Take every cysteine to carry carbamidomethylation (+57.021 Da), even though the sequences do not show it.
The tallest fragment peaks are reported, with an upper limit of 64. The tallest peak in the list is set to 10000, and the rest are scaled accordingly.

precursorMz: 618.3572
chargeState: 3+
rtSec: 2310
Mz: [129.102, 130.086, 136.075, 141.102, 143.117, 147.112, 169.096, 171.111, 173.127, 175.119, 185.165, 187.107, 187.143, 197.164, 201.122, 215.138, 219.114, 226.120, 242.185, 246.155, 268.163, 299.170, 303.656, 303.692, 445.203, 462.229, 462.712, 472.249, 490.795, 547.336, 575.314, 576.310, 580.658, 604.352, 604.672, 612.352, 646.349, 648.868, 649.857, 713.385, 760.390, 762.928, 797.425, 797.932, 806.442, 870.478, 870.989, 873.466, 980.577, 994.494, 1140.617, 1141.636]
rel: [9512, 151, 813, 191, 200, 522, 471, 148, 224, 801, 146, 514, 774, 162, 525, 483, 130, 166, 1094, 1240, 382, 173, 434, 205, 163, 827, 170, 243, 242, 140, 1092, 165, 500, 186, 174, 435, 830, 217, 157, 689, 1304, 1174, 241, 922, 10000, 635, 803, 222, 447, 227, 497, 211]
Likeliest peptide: LKSVERPAVINSIAEAR (0.99)
Modified residues: none
Chemical formula: C80H141N25O25
Precursor error: -1.8 ppm
Share of listed intensity explained: 58%
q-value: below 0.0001
Stretches of unproven order: P7-V9, S12-E15
Assigned peaks:
141.10,internal-PA-CO
143.12,internal-AV-CO
169.10,internal-PA
171.11,internal-AV
173.13,internal-SI-CO
175.12,y1+
187.11,internal-SV
201.12,internal-SI
242.19,b2+
246.16,y2+
268.16,internal-PAV
472.25,internal-SVER
490.80,b9++
547.34,b10++
580.66,y16+++
604.35,b11++
612.35,parent-H2O+++
646.35,y6+
648.87,y12++
713.39,y13++
760.39,y7+
762.93,y14++
797.43,y15-H2O++
797.93,y15-NH3++
806.44,y15++
870.48,y16++
873.47,y8+
980.58,b9+
1140.62,y11+

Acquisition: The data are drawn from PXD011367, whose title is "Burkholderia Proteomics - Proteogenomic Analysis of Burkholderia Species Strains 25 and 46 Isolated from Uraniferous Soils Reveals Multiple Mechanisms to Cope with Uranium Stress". This one is from Burkholderia sp. H5.7(2011). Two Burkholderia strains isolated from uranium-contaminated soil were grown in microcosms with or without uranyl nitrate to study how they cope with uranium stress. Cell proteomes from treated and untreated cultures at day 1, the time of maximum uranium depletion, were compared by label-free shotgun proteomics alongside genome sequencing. Sample conditions: strain: SRS-46; genome: SAMN08567954; material: cells; treatment: uranyl nitrate; dose: 1000 µM uranium; time: 1 day; medium: 4 M medium with 0.04% yeast extract. The enzyme used for digestion was trypsin. Acquisition instrument: Q Exactive.